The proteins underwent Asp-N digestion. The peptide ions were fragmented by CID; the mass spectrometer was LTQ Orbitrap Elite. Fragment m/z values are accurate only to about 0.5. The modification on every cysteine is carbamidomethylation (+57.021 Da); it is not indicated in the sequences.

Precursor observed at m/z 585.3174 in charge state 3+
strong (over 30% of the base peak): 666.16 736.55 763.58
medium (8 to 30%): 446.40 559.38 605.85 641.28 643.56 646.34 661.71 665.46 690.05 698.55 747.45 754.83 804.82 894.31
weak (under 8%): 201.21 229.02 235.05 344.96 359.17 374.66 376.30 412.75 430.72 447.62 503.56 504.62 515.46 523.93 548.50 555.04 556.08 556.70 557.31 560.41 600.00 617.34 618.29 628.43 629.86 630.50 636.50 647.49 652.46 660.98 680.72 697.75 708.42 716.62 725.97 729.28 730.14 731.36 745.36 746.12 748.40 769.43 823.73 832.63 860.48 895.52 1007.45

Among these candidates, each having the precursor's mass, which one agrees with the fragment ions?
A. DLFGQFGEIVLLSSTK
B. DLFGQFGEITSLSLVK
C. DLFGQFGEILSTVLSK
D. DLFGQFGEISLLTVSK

It's B: DLFGQFGEITSLSLVK.

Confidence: 0.99
Fragment matches: [(201.21, "a2"), (229.02, "b2"), (359.17, "y3"), (376.30, "b3"), (446.40, "y4"), (523.93, "y10++"), (559.38, "y5"), (560.41, "y5 isotope"), (628.43, "y6-H2O"), (646.34, "y6"), (647.49, "y6 isotope"), (661.71, "y12++"), (690.05, "y13++"), (698.55, "b13++"), (708.42, "b6"), (747.45, "y7"), (763.58, "y14++"), (804.82, "b15++"), (860.48, "y8"), (894.31, "b8"), (1007.45, "b9")]